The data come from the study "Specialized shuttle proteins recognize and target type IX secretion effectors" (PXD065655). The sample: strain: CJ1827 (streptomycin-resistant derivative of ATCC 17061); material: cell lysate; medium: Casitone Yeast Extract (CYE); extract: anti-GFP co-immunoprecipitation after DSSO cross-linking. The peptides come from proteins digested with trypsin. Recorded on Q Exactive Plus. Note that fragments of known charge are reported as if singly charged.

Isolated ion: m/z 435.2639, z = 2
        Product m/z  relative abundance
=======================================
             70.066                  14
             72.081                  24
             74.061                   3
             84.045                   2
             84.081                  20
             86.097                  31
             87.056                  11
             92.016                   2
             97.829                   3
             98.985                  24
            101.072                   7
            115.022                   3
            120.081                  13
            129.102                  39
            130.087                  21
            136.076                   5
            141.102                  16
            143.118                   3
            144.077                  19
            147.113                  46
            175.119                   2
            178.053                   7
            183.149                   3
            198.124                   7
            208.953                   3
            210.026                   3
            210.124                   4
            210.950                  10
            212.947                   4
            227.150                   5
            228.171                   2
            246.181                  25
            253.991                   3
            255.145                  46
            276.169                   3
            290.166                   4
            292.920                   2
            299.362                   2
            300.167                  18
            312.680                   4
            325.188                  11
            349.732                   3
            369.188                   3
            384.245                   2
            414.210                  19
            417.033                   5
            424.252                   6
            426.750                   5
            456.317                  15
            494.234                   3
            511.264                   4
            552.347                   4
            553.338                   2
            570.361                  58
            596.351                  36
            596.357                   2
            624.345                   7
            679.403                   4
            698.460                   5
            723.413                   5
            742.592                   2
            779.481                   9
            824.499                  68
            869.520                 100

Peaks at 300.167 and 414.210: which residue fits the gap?
The step is 114.043; asparagine (N) has residue mass 114.043 and matches it.

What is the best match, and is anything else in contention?
(+57.02)-NKNVPLK (prob. 85%)

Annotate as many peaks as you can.
P immonium 70.066
V immonium 72.081
K-NH3 immonium 84.081
L/I immonium 86.097
N immonium 87.056
y1-H2O 129.102
y1-NH3 130.087
a1 144.077
y1 147.113
b2 300.167
y6^2+ 349.732
b3 414.210
internal-NVPL 424.252
precursor-NH3^2+ 426.750
y4 456.317
y5-NH3 553.338
y5 570.361
y6 698.460
b6 723.413
precursor 869.520

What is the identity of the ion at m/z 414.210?
For m/z 414.210, the assignment is b3: the first 3 residues (NKN), charge 1+.

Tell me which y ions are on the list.
y1, y4, y5 and y6.

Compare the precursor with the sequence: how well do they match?
Compared with the calculated m/z (435.2638), the error amounts to +0.2 ppm.

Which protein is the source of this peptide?
OstA-like protein (SAMN05444388_105340, A0A1M7BB71), residues 529 to 535.